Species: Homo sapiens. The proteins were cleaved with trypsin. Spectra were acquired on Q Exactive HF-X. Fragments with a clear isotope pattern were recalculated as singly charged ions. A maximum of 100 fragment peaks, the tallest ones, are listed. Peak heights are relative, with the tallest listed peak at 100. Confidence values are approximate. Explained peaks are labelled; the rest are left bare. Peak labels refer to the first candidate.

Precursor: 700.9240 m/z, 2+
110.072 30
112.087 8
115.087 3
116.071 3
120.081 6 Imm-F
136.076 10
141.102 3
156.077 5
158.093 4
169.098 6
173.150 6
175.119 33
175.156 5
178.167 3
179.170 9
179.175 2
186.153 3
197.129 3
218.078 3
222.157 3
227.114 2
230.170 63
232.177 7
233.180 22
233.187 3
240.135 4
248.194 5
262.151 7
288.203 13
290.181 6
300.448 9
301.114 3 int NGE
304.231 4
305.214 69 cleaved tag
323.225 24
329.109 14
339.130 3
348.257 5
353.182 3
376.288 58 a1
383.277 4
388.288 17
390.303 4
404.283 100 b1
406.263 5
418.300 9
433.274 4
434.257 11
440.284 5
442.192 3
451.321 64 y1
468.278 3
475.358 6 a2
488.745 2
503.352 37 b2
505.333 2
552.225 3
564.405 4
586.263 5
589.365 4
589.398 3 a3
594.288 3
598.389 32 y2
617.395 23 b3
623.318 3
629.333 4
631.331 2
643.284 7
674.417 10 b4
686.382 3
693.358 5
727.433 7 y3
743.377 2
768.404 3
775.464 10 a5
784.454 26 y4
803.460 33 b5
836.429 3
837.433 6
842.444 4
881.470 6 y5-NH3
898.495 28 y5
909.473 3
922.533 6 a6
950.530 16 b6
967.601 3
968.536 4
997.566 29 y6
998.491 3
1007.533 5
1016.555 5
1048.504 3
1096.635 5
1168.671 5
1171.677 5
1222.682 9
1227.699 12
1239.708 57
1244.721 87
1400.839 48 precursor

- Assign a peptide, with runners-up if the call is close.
    [TMTpro]-VVNGEFK[TMTpro] - 99%

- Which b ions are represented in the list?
  b1, b2, b3, b4, b5 and b6.